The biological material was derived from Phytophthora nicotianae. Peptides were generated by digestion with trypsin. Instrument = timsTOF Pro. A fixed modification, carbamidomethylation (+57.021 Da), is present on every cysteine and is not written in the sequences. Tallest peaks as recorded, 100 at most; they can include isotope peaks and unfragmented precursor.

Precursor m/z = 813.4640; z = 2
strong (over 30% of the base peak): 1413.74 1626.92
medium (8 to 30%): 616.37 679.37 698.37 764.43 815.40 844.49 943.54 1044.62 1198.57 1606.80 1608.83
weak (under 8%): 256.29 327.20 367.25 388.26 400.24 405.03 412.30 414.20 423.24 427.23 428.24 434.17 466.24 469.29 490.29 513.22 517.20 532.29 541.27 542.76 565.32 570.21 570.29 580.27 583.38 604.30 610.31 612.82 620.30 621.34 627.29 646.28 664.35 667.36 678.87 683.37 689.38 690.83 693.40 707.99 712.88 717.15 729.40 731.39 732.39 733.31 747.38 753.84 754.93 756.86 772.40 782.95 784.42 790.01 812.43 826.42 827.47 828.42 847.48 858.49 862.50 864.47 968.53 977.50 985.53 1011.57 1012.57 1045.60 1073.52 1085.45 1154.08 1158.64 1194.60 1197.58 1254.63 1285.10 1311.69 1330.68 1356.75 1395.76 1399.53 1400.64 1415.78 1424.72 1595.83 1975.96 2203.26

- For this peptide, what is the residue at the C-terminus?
  K (lysine).

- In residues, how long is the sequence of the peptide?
  Residue count: 15.

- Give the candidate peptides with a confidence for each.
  {"VLGPTNTVLDLDQLK": "confident, 99%"}

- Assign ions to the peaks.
  y3 = 388.26, internal-PTNT = 414.20, y5 = 616.37, y11-H2O++ = 621.34, y12++ = 678.87, b7 = 683.37, y13-H2O++ = 698.37, y6 = 731.39, y6 isotope = 732.39, y14-H2O++ = 754.93, b8-H2O = 764.43, y7 = 844.49, y8 = 943.54, y10 = 1158.64, y12 = 1356.75, y13-H2O = 1395.76, y13 = 1413.74

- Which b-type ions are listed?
  b7.

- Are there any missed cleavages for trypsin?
  It has none.